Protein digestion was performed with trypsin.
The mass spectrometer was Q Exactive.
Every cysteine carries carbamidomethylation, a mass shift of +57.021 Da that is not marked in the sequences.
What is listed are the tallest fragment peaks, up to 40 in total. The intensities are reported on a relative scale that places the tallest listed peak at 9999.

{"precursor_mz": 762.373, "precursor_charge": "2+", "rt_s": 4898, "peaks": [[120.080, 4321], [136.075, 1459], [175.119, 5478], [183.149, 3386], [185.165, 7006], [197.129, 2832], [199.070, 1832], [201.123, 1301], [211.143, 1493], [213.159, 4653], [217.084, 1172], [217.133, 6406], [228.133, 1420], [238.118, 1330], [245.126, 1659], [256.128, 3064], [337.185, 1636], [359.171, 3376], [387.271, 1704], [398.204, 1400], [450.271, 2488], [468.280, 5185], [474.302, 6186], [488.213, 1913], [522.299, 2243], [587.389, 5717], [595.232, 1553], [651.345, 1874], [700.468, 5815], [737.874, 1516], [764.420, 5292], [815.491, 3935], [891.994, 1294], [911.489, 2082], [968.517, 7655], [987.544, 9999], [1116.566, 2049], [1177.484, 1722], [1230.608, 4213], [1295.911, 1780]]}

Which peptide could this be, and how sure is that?
[Gln->pyro-Glu]-QIDSEGFLEYAIR, probability 99%

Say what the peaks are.
175.12 → y1 +R
522.30 → y4 +YAI
651.35 → y5 +E
764.42 → y6 +L
911.49 → y7 +F
968.52 → y8 +G
595.23 → b6-H2O
197.13 → a2
120.08 → Imm-F
136.08 → Imm-Y
Further peaks fit a co-eluting peptide: IVATTIPIPFNEGDDLISIVR, charge 3, m/z 761.76; its peaks: b2 213.16, y3 387.27, y4 474.30, y6 700.47, y7 815.49, y9 987.54